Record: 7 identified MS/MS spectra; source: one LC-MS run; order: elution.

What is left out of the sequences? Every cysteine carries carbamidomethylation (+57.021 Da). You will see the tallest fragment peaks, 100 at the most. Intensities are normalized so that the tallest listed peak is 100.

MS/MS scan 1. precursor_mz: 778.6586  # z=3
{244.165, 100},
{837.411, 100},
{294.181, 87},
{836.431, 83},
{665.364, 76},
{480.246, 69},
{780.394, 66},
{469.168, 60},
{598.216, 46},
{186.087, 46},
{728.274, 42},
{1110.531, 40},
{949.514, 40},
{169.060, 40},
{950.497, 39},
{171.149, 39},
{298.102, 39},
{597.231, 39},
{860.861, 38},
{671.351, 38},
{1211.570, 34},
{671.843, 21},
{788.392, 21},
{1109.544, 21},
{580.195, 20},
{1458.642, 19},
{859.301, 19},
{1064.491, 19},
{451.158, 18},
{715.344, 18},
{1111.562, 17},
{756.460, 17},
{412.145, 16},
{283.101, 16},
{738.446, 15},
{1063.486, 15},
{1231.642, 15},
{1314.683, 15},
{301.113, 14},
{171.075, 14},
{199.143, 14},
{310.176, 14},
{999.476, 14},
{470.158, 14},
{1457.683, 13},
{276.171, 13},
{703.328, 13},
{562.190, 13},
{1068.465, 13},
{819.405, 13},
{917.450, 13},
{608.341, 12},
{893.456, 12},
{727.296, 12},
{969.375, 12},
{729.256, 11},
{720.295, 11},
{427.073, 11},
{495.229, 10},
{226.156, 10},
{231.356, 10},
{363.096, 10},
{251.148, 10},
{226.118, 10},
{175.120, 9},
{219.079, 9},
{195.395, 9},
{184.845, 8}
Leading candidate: QGENGQMMSCTCLGN[+0.9840]GKGEFK
P(correct): 99%
Other possibilities: none
Theoretical neutral mass: 2332.9545 Da
Cleavages seen: 12 of 20
Species: Homo sapiens
Assigned peaks: 169.060 b2-NH3+, 186.087 b2+, 219.079 internal-MS, 276.171 y2-H2O+, 294.181 y2+, 298.102 b3-NH3+, 301.113 internal-GEN, 412.145 b4-NH3+, 469.168 b5-NH3+, 480.246 y4+, 597.231 b6-NH3+, 608.341 y5+, 665.364 y6+, 728.274 b7-NH3+, 780.394 y7+, 819.405 y8-H2O+, 837.411 y8+, 859.301 b8-NH3+, 860.861 y15++, 950.497 y9+, 1110.531 y10+, 1211.570 y11+, 1458.642 y13+

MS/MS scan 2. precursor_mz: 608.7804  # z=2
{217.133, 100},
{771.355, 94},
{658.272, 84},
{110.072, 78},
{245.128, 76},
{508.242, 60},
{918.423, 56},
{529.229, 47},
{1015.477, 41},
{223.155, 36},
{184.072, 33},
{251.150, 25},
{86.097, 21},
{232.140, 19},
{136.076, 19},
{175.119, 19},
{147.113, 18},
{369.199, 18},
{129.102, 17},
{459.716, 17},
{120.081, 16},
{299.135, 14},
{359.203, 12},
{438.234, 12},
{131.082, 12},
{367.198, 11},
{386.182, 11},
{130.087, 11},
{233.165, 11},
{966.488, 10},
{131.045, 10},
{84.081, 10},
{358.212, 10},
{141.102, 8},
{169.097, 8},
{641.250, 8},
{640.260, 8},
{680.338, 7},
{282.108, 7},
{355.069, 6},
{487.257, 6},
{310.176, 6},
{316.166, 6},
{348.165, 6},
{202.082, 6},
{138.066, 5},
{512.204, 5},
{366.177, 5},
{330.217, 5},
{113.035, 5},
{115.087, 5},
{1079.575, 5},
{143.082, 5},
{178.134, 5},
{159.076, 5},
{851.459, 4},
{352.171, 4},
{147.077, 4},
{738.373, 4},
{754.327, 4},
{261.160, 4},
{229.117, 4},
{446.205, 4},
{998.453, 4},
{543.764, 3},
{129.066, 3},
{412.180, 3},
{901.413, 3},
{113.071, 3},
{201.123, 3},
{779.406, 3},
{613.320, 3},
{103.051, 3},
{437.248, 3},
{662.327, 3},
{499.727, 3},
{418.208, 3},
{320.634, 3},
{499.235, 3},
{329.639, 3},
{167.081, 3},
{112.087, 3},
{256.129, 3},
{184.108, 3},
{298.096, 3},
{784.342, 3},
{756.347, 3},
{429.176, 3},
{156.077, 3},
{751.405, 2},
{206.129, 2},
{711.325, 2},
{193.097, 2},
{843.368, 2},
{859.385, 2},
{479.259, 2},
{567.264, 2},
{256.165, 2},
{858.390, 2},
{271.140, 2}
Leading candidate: [+43.0058]-SAPFIECHGR
P(correct): 99%
Other possibilities: none
Theoretical neutral mass: 1215.5455 Da
Cleavages seen: 9 of 9
Assigned peaks: 86.097 imm. L/I, 103.051 a1+, 110.072 imm. H, 112.087 imm. R-NH3, 120.081 imm. F, 131.045 b1+, 141.102 internal-AP-CO, 169.097 internal-AP, 175.119 y1+, 184.072 b2-H2O+, 202.082 b2+, 217.133 internal-PF-CO, 232.140 y2+, 233.165 internal-FI-CO, 245.128 internal-PF, 261.160 internal-FI, 271.140 a3+, 298.096 internal-CH, 299.135 b3+, 316.166 internal-APF, 320.634 y5-H2O++, 329.639 y5++, 352.171 y3-NH3+, 358.212 internal-PFI, 369.199 y3+, 386.182 y6++, 418.208 a4+, 446.205 b4+, 459.716 y7++, 487.257 internal-PFIE, 499.235 y8-H2O++, 499.727 y8-NH3++, 508.242 y8++, 512.204 y4-NH3+, 529.229 y4+, 543.764 y9++, 640.260 y5-H2O+, 641.250 y5-NH3+, 658.272 y5+, 754.327 y6-NH3+, 771.355 y6+, 784.342 internal-PFIECH, 918.423 y7+, 998.453 y8-NH3+, 1015.477 y8+

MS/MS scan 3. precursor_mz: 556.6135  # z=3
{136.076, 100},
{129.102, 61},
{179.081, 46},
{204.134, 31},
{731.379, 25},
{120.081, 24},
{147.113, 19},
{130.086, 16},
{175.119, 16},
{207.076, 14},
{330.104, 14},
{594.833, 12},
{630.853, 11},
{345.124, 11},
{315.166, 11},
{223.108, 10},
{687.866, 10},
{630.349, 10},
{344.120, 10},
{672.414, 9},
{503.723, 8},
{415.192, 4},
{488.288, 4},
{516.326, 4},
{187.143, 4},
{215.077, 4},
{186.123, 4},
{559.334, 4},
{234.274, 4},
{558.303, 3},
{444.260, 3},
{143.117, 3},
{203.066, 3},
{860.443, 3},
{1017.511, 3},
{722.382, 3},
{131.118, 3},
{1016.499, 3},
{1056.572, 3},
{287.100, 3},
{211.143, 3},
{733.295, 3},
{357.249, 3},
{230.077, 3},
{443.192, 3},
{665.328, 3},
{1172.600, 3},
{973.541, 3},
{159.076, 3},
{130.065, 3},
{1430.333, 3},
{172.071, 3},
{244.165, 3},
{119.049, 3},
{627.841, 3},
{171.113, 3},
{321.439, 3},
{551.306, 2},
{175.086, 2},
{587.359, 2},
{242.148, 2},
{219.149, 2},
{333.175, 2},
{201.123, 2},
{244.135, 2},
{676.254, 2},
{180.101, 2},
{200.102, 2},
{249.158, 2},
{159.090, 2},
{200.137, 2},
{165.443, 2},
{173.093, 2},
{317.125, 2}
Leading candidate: [+43.0058]-YSDASKLREEIEGK
P(correct): 99%
Other possibilities: none
Theoretical neutral mass: 1666.8162 Da
Cleavages seen: 9 of 13
Species: Homo sapiens
Assigned peaks: 129.102 y1-H2O+, 130.086 y1-NH3+, 136.076 imm. Y, 147.113 y1+, 159.076 internal-AS, 179.081 a1+, 186.123 y2-H2O+, 203.066 internal-SD, 204.134 y2+, 207.076 b1+, 315.166 y3-H2O+, 333.175 y3+, 415.192 internal-REE, 594.833 y10++, 630.349 y11++, 630.853 y11++ iso1, 687.866 y12++, 722.382 y13-H2O++, 731.379 y13++, 860.443 y7+, 973.541 y8+

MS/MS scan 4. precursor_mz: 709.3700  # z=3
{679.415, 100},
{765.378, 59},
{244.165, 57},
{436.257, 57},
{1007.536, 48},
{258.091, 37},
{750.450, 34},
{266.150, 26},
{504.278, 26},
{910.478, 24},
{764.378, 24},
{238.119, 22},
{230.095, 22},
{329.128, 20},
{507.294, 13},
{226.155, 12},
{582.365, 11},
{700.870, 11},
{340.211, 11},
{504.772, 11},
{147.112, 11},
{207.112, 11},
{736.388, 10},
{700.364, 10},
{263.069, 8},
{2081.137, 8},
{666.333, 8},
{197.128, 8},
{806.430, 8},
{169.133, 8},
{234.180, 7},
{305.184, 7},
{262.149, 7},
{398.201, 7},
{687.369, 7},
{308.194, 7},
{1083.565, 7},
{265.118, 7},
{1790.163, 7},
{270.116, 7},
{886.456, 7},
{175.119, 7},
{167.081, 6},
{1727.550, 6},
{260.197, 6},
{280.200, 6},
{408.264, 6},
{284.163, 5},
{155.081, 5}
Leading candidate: [+43.0058]-KTYITDPVSAPCAPPLQPK
P(correct): 90%
Other possibilities: none
Theoretical neutral mass: 2125.0878 Da
Cleavages seen: 8 of 18
Species: Homo sapiens
Assigned peaks: 147.112 y1+, 169.133 internal-PV-CO, 197.128 internal-PV, 226.155 y2-H2O+, 230.095 internal-PC-CO, 244.165 y2+, 258.091 internal-PC, 265.118 internal-TY, 266.150 b4-H2O++, 329.128 internal-APC, 340.211 y6++, 436.257 internal-PPLQ, 504.278 y9++, 582.365 y5+, 679.415 y6+, 750.450 y7+, 765.378 b6+, 910.478 y8+, 1007.536 y9+

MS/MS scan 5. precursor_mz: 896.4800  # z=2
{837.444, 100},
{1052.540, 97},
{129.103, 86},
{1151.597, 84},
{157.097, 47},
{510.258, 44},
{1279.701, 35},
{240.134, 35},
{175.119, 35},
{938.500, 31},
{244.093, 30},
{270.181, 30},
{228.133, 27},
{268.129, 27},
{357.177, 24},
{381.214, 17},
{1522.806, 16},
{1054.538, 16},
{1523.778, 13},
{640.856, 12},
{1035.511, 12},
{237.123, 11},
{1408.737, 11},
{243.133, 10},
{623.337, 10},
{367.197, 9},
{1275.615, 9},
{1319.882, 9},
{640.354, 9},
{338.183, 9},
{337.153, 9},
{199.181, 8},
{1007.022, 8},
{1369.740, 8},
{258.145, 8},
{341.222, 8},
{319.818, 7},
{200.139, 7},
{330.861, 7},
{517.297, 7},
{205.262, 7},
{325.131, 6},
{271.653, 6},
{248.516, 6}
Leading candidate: [+43.0058]-ILNEKVNTPTTTVYR
P(correct): 99%
Other possibilities: none
Theoretical neutral mass: 1790.9527 Da
Cleavages seen: 10 of 14
Species: Homo sapiens
Assigned peaks: 129.103 a1+, 157.097 b1+, 175.119 y1+, 200.139 internal-LN-CO, 228.133 internal-LN, 240.134 internal-EK-H2O, 244.093 internal-NE, 258.145 internal-EK, 270.181 b2+, 338.183 y2+, 357.177 internal-LNE, 367.197 b3-NH3+, 640.354 y11++, 640.856 y11++ iso1, 837.444 y7+, 938.500 y8+, 1035.511 y9-NH3+, 1052.540 y9+, 1151.597 y10+, 1279.701 y11+, 1408.737 y12+, 1522.806 y13+

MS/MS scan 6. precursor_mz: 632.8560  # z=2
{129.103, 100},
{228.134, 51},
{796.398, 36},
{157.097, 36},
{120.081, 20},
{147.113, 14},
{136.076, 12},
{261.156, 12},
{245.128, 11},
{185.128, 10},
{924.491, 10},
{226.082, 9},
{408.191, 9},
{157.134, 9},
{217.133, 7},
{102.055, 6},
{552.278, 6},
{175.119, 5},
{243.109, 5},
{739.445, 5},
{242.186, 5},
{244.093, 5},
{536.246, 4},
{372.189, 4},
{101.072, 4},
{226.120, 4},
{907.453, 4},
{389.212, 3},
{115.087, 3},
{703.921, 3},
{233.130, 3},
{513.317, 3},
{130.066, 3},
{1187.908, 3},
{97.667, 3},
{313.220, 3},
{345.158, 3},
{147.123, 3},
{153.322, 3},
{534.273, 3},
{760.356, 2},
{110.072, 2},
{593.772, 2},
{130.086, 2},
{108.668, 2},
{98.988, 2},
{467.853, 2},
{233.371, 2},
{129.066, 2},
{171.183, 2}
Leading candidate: [+43.0058]-LAIKPFYQNK
P(correct): 99%
Other possibilities: none
Theoretical neutral mass: 1263.6976 Da
Cleavages seen: 8 of 9
Species: Homo sapiens
Assigned peaks: 101.072 imm. Q, 120.081 imm. F, 129.103 a1+, 130.086 y1-NH3+, 136.076 imm. Y, 147.113 y1+, 157.097 b1+, 157.134 internal-AI-CO, 185.128 internal-AI, 217.133 internal-PF-CO, 228.134 b2+, 242.186 internal-IK, 243.109 internal-QN, 245.128 internal-PF, 261.156 y2+, 313.220 a3+, 372.189 y3-NH3+, 389.212 y3+, 408.191 internal-PFY, 536.246 internal-PFYQ, 552.278 y4+, 796.398 y6+, 924.491 y7+

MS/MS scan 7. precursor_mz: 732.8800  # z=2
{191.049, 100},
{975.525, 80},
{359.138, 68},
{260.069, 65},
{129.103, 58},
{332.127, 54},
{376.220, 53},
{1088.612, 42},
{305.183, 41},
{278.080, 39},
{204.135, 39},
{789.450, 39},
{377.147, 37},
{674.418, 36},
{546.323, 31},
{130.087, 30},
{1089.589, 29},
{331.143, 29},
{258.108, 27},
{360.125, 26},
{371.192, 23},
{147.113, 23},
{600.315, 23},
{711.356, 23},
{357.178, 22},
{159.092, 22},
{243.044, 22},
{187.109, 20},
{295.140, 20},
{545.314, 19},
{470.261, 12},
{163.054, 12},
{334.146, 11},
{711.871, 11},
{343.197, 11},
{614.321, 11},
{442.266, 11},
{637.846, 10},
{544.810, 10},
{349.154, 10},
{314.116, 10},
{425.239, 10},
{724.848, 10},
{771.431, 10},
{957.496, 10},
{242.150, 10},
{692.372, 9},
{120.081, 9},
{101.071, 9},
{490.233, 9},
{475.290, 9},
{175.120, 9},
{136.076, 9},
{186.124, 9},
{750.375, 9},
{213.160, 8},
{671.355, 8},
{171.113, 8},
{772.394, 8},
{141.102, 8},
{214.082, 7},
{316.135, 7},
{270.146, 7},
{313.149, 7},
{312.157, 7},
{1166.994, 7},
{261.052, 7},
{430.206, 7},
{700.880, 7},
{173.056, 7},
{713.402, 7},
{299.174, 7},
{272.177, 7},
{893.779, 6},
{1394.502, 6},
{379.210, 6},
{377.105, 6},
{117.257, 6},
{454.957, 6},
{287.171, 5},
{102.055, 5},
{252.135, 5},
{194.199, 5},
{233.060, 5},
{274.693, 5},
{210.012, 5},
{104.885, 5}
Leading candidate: [+43.0058]-M[+15.9949]SVIWDKAVATGK
P(correct): 99%
Other possibilities: none
Theoretical neutral mass: 1463.7443 Da
Cleavages seen: 12 of 12
Species: Homo sapiens
Assigned peaks: 129.103 y1-H2O+, 130.087 y1-NH3+, 147.113 y1+, 159.092 imm. W, 163.054 a1+, 171.113 internal-AV, 186.124 y2-H2O+, 187.109 y2-NH3+, 191.049 b1+, 204.135 y2+, 213.160 internal-VI, 214.082 b2-CH4SO+, 242.150 internal-AVA, 260.069 b2-H2O+, 278.080 b2+, 287.171 y3-H2O+, 305.183 y3+, 313.149 b3-CH4SO+, 343.197 internal-AVAT, 349.154 a3+, 359.138 b3-H2O+, 376.220 y4+, 377.147 b3+, 430.206 internal-WDK, 475.290 y5+, 490.233 b4+, 544.810 y10++, 546.323 y6+, 674.418 y7+, 700.880 prec-CH4SO++, 771.431 y8-H2O+, 789.450 y8+, 975.525 y9+, 1088.612 y10+

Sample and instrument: Sample source (organism): Homo sapiens. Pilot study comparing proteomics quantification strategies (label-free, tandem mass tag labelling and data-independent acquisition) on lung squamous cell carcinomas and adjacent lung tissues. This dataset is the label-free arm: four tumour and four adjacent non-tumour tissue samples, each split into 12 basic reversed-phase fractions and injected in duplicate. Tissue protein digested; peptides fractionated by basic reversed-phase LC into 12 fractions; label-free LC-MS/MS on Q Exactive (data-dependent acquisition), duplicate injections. Experimental condition: material: lung tissue; clinical group: lung squamous cell carcinoma tumor; method: label-free LC-MS/MS, Q Exactive, basic reversed-phase fractionation; fraction: bRPLC fraction 07. Proteins were subjected to digestion with trypsin. Precursors were fragmented using HCD.